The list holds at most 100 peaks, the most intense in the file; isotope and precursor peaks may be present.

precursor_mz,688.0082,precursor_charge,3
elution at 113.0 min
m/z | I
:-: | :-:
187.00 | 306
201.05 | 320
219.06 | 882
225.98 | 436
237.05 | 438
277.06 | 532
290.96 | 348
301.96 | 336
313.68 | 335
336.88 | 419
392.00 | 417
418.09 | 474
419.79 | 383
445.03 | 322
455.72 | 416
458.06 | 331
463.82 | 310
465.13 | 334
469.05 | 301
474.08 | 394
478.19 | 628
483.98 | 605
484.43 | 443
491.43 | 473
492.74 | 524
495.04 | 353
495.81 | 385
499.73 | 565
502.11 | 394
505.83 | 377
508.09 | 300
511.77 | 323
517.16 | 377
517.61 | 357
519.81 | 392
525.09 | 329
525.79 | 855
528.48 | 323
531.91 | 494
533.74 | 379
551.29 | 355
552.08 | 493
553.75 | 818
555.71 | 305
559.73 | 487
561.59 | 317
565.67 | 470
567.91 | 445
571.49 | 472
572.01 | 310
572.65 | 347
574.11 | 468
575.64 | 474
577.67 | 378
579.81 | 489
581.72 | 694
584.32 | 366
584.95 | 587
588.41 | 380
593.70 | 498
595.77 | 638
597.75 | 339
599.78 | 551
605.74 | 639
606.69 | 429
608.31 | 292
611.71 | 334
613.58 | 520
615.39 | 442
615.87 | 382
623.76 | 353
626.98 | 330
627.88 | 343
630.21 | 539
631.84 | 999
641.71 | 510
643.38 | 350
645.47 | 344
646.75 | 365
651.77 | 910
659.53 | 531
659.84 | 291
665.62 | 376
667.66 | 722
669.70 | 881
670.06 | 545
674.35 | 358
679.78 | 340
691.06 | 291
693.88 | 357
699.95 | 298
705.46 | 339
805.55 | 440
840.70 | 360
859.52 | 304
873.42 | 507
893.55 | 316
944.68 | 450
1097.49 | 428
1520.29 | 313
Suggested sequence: QADFEIVDEAADGVEGIKR, 90%
PTMs: none
Monoisotopic mass: 2061.0015 Da
Precursor error: +0.6 ppm
Share of listed intensity explained: 5%
Backbone bonds with an ion: 4 of 18
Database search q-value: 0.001
Protein's organism: Cupriavidus necator
Precursor neutral mass: 2061.003 Da
Fragment matches: 873.42 [y8]; 508.09 [y10^2]; 679.78 [y13^2]; 559.73 [b10^2]; 944.68 [b18^2 or y9]

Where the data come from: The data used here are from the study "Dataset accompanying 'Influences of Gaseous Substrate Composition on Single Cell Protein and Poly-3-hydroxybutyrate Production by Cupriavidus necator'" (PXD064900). The analysed material came from Cupriavidus necator H16. Cell lysis and trypsin digestion by pressure cycling; nanoLC 240 min on Ultimate 3000 with Orbitrap Fusion Lumos, data-dependent OT-IT acquisition; label-free quantification in Proteome Discoverer. Experimental condition: strain: H16 (ATCC 17699); material: cell pellet; medium: defined minimal medium DSM 55 modified. The protein sample was treated with trypsin for digestion. The measurements were made on Orbitrap Fusion Lumos. The fragment scans are low resolution (about ±0.5 m/z).